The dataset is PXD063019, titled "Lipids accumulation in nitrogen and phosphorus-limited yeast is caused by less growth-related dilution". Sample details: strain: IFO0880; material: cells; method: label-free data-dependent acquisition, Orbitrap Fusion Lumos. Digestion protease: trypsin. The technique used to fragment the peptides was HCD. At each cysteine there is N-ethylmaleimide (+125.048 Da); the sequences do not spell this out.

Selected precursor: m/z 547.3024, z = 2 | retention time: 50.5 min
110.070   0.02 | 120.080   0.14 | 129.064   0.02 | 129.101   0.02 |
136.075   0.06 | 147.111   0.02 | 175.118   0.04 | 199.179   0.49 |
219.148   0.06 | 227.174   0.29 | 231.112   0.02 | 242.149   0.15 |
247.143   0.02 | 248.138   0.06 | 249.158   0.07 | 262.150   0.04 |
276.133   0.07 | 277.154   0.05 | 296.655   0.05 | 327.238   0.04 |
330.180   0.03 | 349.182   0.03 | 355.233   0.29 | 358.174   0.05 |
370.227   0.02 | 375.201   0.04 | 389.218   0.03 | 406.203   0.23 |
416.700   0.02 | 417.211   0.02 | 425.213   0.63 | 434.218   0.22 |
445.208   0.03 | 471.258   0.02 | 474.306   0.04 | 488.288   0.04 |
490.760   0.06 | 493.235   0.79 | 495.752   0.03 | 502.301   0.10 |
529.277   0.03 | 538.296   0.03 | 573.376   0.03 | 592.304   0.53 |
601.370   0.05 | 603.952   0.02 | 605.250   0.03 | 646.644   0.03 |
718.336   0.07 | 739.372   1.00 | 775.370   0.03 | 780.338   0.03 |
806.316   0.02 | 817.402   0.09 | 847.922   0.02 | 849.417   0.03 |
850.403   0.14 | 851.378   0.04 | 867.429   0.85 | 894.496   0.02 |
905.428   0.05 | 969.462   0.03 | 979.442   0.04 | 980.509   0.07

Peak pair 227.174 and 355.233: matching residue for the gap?
The residue matching the gap of 128.059 is glutamine (Q), residue mass 128.059.

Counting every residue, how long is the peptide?
A total of 10 residues.

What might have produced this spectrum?
LLQFVSGSSR, secure

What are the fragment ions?
- y1 +R, 175.12
- y2 +S, 262.15
- y3 +S, 349.18
- y4 +G, 406.20
- y5 +S, 493.24
- y6 +V, 592.30
- y6++, 296.66
- y7 +F, 739.37
- y8 +Q, 867.43
- y8++, 434.22
- y9 +L, 980.51
- y9++, 490.76
- b2 +LL, 227.17
- b3 +Q, 355.23
- b4 +F, 502.30
- b5 +V, 601.37
- y8-H2O, 849.42
- y8-NH3, 850.40
- y8-H2O++, 425.21
- a2, 199.18
- a3, 327.24
- a4, 474.31
- a5, 573.38
- precursor-H2O++, 538.30
- int(FV-CO), 219.15
- int(LQ), 242.15
- int(FV), 247.14
- int(QF-CO), 248.14
- int(QF), 276.13
- int(QFV), 375.20
- int(LQF), 389.22
- int(LQFV), 488.29
- immonium F, 120.08